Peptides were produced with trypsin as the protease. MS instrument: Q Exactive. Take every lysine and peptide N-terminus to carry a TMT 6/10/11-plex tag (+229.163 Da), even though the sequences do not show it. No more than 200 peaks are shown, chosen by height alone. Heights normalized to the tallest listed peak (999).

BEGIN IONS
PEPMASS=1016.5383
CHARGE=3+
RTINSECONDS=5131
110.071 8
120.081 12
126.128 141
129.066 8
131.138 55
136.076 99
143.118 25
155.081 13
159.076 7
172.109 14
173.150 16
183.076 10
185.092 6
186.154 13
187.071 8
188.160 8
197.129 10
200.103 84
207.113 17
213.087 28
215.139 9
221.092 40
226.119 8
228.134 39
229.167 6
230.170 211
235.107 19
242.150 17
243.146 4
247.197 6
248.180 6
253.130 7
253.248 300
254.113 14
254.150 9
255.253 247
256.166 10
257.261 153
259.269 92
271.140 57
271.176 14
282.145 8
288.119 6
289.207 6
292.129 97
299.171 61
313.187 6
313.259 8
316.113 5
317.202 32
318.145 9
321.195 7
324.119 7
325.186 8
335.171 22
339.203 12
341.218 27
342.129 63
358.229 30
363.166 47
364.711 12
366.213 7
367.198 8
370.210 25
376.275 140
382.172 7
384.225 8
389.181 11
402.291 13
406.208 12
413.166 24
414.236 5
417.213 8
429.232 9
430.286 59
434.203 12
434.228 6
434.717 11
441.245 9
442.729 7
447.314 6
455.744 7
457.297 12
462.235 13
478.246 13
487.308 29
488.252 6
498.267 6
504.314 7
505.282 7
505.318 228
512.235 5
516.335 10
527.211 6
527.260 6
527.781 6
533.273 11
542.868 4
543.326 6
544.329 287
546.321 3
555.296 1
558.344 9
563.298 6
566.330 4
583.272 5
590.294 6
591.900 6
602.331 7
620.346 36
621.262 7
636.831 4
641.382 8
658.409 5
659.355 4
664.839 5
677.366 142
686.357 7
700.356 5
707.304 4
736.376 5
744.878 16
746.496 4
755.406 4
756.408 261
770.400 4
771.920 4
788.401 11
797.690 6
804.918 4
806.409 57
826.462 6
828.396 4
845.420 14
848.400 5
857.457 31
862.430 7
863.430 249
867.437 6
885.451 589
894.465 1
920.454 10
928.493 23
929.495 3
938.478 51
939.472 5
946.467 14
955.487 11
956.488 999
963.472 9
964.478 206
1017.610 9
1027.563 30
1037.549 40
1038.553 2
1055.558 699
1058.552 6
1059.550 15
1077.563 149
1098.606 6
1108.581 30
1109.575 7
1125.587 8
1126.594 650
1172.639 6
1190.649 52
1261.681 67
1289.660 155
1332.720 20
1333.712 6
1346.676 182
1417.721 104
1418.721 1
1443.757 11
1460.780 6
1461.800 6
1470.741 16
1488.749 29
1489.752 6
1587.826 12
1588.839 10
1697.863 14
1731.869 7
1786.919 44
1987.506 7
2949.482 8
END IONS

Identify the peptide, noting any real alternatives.
SINPDEAVAYGAAVQAAILTGEGDEK (confidence 99%)

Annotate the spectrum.
376.28 [y1], 505.32 [y2], 620.35 [y3], 677.37 [y4], 806.41 [y5], 863.43 [y6], 964.48 [y7], 1077.56 [y8], 1190.65 [y9], 1261.68 [y10], 1332.72 [y11], 1460.78 [y12], 317.20 [b1], 430.29 [b2], 544.33 [b3], 641.38 [b4], 756.41 [b5], 885.45 [b6], 956.49 [b7], 1055.56 [b8], 1126.59 [b9], 1289.66 [b10], 1346.68 [b11], 1417.72 [b12], 1488.75 [b13], 1587.83 [b14], 1786.92 [b16], 487.31 [y2-H2O], 602.33 [y3-H2O], 659.36 [y4-H2O], 788.40 [y5-H2O], 845.42 [y6-H2O], 946.47 [y7-H2O], 1059.55 [y8-H2O], 1172.64 [y9-H2O], 1443.76 [y12-NH3], 771.92 [y13-NH3^2+], 867.44 [b6-H2O], 938.48 [b7-H2O], 1037.55 [b8-H2O], 1108.58 [b9-H2O], 1470.74 [b13-H2O], 1697.86 [b15-H2O], 289.21 [a1], 402.29 [a2], 516.34 [a3], 857.46 [a6], 928.49 [a7], 1027.56 [a8], 1098.61 [a9], 129.07 [int. GA], 159.08 [int. TG], 172.11 [int. QA-CO], 185.09 [int. PD-CO], 187.07 [int. GE], 197.13 [int. LT-H2O], 200.10 [int. QA], 207.11 [int. AY-CO], 213.09 [int. PD], 215.14 [int. LT], 221.09 [int. YG], 228.13 [int. IN], 235.11 [int. AY], 242.15 [int. AVA], 256.17 [int. AAI], 271.14 [int. QAA], 288.12 [int. TGE], 292.13 [int. AYG], 299.17 [int. AVQ], 316.11 [int. DEA], 324.12 [int. PDE-H2O], 325.19 [int. INP], 342.13 [int. PDE], 363.17 [int. AYGA], 370.21 [int. AAVQ], 384.23 [int. QAAI], 413.17 [int. PDEA], 512.24 [int. PDEAV], 583.27 [int. PDEAVA], 136.08 [Y immonium], 230.17 [intact tag], 126.13 [reporter], 131.14 [reporter], 929.50 [a7 iso1], 1038.55 [b8-H2O iso1], 1109.58 [b9-H2O iso1], 1333.71 [y11 iso1], 1418.72 [b12 iso1], 1489.75 [b13 iso1], 1588.84 [b14 iso1]

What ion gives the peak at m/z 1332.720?
m/z 1332.720 corresponds to y11, i.e. the last 11 residues (AAILTGEGDEK), charge 1+.

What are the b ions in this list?
b1, b2, b3, b4, b5, b6, b7, b8, b9, b10, b11, b12, b13, b14 and b16.